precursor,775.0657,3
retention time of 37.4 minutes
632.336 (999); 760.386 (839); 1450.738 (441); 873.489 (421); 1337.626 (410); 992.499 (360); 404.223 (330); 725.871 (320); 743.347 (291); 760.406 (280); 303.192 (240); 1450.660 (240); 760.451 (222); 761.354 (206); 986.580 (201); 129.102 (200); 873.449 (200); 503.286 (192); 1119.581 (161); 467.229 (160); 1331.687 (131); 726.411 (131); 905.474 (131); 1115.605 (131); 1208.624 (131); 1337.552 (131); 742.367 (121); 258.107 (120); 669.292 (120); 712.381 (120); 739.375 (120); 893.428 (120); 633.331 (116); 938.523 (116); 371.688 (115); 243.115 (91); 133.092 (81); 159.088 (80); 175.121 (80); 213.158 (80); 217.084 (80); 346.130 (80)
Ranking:
1. VKFYPEEVSEELIQEVTQR [very strong]
Chemical formula: C104H163N25O35
Theoretical neutral mass: 2322.1743 Da
Share of listed intensity explained: 57%
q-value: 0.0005
From protein: FERM domain-containing protein (T265_01853, A0A074ZYC4)
Organism: Opisthorchis viverrini
Measured neutral mass: 2322.175 Da
Order not fixed by the main ion series: V1-E7, S9-E10, T17-Q18
Annotated peaks: y1 = 175.121 | SE internal = 217.084 | QE internal = 258.107 | y3 = 404.223 | y4 = 503.286 | y5 = 632.336 | b12²⁺ = 725.871 | y6 = 760.386 | y7 = 873.489 | b7 = 893.428 | y8 = 986.580 | b8 = 992.499 | y9 = 1115.605 | y11 = 1331.687 | b11 = 1337.626 | b12 = 1450.738

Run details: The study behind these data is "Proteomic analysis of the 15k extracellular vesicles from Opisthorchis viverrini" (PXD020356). The sample analysed here came from Opisthorchis viverrini. 15k EVs trypsin-shaved for surface peptides; sonicated to release cargo; pellet solubilised in Triton X-100/SDS for membrane proteins; SDS-PAGE in-gel digestion; Zip-Tip desalting; nanoLC C18 3-40% acetonitrile gradient; TripleTOF 6600 positive-mode IDA. The enzyme used for digestion was trypsin. Tandem mass spectra were obtained on TripleTOF 6600.